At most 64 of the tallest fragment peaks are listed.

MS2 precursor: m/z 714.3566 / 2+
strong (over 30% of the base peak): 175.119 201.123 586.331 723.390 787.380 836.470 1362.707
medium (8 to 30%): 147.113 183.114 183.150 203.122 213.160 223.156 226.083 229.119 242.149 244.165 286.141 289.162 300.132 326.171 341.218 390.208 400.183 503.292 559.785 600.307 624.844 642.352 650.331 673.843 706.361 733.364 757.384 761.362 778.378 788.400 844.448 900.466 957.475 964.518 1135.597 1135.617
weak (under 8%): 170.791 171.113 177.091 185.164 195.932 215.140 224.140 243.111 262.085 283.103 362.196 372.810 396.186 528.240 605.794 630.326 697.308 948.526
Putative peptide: DIGNQLHM(+15.99)LTNR [99%]
Modifications: oxidation on M8
Elemental formula: C58H98N20O20S
Mass error: -0.0 ppm
Bonds covered: 10 of 11
Protein match: Transformation/transcription domain-associated protein (TRRAP, Q9Y4A5)
Position in protein: 2583-2594
Protein's organism: Homo sapiens
Fragment ions: y1 = 175.119 | y2 = 289.162 | y3 = 390.208 | y4 = 503.292 | y5 = 650.331 | y6 = 787.380 | y7 = 900.466 | y10²⁺ = 600.307 | b2 = 229.119 | b3 = 286.141 | b4 = 400.183 | b5 = 528.240 | b7 = 778.378 | y5-CH4SO = 586.331 | y6-CH4SO = 723.390 | y7-CH4SO = 836.470 | y10-CH4SO = 1135.597 | b7-NH3 = 761.362 | a2 = 201.123 | internal-GNQ = 300.132

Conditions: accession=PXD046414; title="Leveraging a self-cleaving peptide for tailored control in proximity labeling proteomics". Taxon: Homo sapiens. Conditions of this sample: material: cells; extract: streptavidin pull-down of biotinylated proteins. The peptides result from digestion with trypsin. The measurements were made on Q Exactive HF. The software merged each recognised isotope cluster into one peak at charge 1.